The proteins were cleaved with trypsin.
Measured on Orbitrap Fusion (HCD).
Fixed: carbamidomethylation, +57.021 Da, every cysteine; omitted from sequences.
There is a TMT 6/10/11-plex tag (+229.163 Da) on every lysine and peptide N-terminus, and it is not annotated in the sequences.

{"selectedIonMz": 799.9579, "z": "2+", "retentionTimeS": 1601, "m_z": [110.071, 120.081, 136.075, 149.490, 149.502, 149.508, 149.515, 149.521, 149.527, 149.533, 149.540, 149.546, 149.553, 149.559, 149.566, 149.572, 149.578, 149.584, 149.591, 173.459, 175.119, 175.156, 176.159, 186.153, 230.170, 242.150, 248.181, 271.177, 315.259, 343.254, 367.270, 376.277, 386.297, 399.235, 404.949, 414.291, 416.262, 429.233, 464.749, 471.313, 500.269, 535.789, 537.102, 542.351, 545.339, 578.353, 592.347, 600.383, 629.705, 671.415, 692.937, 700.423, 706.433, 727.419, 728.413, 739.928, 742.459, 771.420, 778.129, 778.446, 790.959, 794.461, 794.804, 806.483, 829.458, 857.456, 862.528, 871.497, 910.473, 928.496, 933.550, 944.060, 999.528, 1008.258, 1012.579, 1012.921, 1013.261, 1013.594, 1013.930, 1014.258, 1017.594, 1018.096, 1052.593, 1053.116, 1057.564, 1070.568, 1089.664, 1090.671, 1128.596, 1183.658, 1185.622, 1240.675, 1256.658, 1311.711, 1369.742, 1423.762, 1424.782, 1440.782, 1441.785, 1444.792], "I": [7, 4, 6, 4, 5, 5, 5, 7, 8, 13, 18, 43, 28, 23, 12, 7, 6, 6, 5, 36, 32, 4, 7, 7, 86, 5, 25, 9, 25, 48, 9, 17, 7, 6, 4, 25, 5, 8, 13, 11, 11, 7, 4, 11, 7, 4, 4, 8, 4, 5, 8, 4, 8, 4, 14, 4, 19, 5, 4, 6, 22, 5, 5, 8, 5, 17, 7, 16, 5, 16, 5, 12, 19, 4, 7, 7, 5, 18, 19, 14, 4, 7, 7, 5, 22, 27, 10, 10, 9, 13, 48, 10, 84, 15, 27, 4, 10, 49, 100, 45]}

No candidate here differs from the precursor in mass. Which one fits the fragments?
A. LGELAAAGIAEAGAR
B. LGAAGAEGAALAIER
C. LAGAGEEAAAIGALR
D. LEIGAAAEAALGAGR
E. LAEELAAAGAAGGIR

C fits best. Per candidate, the matched b and y ions number 4 for A, 8 for B, 23 for C, 4 for D and 7 for E.

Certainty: near certain
Labelled peaks:
175.119,y1
230.170,tag ion
242.150,internal AIG
271.177,y2-17
315.259,a1
343.254,b1
386.297,a2
399.235,y4-17
414.291,b2
416.262,y4
471.313,b3
542.351,b4
600.383,y6
671.415,y7
700.423,a6
728.413,b6
742.459,y8
790.959,p-18^2
829.458,a7
857.456,b7
871.497,y9
928.496,b8
999.528,b9
1057.564,y11
1070.568,b10
1128.596,y12
1183.658,b11
1185.622,y13
1240.675,b12
1256.658,y14
1311.711,b13
1424.782,b14